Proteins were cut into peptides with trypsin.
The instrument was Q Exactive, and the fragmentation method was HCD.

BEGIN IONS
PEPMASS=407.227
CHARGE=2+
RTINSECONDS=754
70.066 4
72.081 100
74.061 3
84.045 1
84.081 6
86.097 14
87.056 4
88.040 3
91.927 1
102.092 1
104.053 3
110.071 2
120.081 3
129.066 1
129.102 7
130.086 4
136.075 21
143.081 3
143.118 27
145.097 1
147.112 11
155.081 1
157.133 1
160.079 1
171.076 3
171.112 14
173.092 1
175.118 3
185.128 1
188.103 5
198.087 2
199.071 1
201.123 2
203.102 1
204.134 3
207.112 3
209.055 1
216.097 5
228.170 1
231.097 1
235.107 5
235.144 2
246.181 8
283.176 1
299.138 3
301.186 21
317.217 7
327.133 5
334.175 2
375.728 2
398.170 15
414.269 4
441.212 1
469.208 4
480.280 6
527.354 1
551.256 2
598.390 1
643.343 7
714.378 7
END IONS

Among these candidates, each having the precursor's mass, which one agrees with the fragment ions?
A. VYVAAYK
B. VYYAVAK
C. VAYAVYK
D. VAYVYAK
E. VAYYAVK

E, peptide VAYYAVK. b and y ions matched: 2 for A, 3 for B, 6 for C, 6 for D and 8 for E.

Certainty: 0.99
Peak assignments:
72.081: Imm-V
84.081: Imm-K-17
129.102: y1-18
130.086: y1-17
136.075: Imm-Y
143.118: a2
147.112: y1
171.112: b2
207.112: internal AY-28
228.170: y2-18
235.107: internal AY
246.181: y2
299.138: internal YY-28
317.217: y3
327.133: internal YY
334.175: b3
398.170: internal AYY
469.208: internal AYYA
480.280: y4
643.343: y5
714.378: y6
Looks chimeric with: NTAILPGK (2+), giving y2 204.134, b2 216.097, y3 301.186, y4 414.269, y5 527.354, y6 598.390